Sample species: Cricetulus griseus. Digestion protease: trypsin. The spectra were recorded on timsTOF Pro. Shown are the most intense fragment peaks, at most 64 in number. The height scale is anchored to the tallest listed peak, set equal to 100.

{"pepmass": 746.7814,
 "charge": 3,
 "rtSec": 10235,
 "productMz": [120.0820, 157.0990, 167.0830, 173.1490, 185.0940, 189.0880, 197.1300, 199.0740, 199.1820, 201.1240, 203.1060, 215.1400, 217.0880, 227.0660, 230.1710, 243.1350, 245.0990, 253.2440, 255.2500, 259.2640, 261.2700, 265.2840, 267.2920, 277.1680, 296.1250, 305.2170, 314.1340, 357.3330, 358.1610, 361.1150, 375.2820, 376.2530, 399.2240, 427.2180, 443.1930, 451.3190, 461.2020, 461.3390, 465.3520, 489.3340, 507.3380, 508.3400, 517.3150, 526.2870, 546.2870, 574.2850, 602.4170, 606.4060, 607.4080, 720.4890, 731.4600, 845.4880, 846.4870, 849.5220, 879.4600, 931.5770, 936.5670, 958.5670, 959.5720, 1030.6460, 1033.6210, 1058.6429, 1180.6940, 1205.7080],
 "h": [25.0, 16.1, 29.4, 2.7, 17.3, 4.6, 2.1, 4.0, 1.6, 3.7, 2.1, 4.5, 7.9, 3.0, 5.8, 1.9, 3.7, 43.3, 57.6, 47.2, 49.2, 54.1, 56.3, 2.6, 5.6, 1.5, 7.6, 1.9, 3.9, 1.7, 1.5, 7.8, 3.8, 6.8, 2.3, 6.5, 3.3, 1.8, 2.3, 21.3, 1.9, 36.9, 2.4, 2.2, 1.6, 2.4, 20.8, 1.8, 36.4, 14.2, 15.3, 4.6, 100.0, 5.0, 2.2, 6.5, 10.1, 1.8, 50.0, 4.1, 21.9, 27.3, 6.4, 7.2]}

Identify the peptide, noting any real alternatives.
(tmtpro)-AILEDLVFPSEIVGK(tmtpro)
Est. probability: 99%

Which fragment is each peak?
846.4870: b5, 959.5720: b6, 508.3400: y2, 607.4080: y3, 1058.6429: b7, 120.0820: immonium F, 1033.6210: y7, 489.3340: b2, 602.4170: b3, 731.4600: b4, 720.4890: y4, 936.5670: y6, 376.2530: b1, 314.1340: int PSE, 1205.7080: b8, 427.2180: int PSEI, 451.3190: y1, 931.5770: a6, 1180.6940: y8, 296.1250: int PSE-H2O, 215.1400: int LE-CO, 1030.6460: a7, 358.1610: int LED, 399.2240: int EIVG, 461.2020: int FPSE, 517.3150: y7++, 526.2870: int PSEIV, 243.1350: int LE, 461.3390: a2

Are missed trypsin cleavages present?
Zero.

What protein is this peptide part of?
Probable inactive allantoicase (I79_017931, G3I3C7), residues 80 to 94 (not unique: other genes encoding it, 1).

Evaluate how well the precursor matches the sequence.
Error +2.5 ppm vs. calculated m/z 746.7795.